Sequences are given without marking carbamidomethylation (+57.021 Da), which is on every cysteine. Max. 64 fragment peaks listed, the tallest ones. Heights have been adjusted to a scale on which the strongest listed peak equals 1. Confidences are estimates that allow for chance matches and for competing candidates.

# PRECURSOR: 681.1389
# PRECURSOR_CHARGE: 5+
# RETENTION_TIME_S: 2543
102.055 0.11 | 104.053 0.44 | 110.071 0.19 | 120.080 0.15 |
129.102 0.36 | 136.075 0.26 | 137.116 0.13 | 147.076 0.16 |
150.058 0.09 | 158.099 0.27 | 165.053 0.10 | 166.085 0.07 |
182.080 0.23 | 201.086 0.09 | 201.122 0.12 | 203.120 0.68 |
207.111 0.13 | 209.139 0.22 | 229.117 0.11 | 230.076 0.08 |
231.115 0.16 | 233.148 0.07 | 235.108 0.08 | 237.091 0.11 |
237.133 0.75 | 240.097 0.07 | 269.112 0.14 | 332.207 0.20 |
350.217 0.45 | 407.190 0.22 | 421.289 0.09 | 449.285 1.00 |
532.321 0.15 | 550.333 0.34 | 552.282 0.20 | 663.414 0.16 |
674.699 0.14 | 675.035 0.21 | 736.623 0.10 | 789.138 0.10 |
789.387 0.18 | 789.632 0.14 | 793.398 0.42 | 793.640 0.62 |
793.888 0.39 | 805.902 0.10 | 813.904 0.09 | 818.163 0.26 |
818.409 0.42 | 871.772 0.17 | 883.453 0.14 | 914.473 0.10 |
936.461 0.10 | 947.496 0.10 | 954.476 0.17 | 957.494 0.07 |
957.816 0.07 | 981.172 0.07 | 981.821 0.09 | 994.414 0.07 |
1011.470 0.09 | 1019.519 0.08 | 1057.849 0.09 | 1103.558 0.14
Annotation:
102.055: immonium E
104.053: immonium M
120.080: immonium F
136.075: immonium Y
182.080: y1
203.120: a2
231.115: b2
269.112: y2
674.699: y16^3
675.035: y16^3+i
871.772: y21^3
883.453: y14^2
914.473: y22^3
947.496: y15^2
957.494: y23^3
981.172: y24^3
1011.470: y8
1019.519: y25^3
Proposed peptide: MVNDAEKFAEEDKKLKERIDTRNELESY isolated at M+1 (confidence 90%)
Explained intensity: 26%
Backbone bonds with an ion: 12 of 27
Taxon: Homo sapiens

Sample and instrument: Sample source (organism): Homo sapiens. Sample details: material: cell lysate; method: SILAC, Q Exactive; silac pair: MCF-10A vs MCF-7. How were the ions fragmented? By HCD.